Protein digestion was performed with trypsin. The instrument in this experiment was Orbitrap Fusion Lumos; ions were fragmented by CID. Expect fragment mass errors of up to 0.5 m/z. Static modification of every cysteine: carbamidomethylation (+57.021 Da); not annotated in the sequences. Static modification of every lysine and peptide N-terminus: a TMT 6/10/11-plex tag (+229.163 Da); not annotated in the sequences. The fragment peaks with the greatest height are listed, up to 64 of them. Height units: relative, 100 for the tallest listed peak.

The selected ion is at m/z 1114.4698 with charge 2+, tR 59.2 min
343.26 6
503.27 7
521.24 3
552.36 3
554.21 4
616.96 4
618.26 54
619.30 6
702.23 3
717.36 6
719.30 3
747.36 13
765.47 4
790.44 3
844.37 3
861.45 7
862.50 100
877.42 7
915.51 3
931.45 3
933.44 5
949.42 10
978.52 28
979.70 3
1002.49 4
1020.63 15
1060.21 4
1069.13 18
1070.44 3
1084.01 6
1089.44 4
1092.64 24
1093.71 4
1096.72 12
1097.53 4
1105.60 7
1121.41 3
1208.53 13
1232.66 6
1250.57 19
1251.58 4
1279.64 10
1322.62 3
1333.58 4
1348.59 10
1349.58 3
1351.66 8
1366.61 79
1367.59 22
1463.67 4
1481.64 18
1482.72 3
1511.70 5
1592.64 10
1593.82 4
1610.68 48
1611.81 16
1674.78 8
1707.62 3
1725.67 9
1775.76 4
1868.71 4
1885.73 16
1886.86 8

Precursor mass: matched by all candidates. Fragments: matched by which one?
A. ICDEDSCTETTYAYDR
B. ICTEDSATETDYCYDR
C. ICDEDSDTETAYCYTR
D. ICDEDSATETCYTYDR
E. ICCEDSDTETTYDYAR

Answer: D

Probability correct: 0.99
Assignments: b1 (343.26), b2 (503.27), b3 (618.26), b3 isotope (619.30), y5 (717.36), b4 (747.36), b5-H2O (844.37), b5 (862.50), y6 (877.42), b6-H2O (931.45), b6 (949.42), y7 (978.52), y7 isotope (979.70), b7-H2O (1002.49), b7 (1020.63), y8-H2O (1089.44), precursor-H2O(2+) (1105.60), b8 (1121.41), y9 (1208.53), b9-H2O (1232.66), b9 (1250.57), b9 isotope (1251.58), y10 (1279.64), b10-H2O (1333.58), y11-H2O (1348.59), b10 (1351.66), y11 (1366.61), y11 isotope (1367.59), y12-H2O (1463.67), y12 (1481.64), y12 isotope (1482.72), b11 (1511.70), y13-H2O (1592.64), y13-H2O isotope (1593.82), y13 (1610.68), y13 isotope (1611.81), b12 (1674.78), y14-H2O (1707.62), y14 (1725.67), b13 (1775.76), y15-NH3 (1868.71), y15 (1885.73), y15 isotope (1886.86)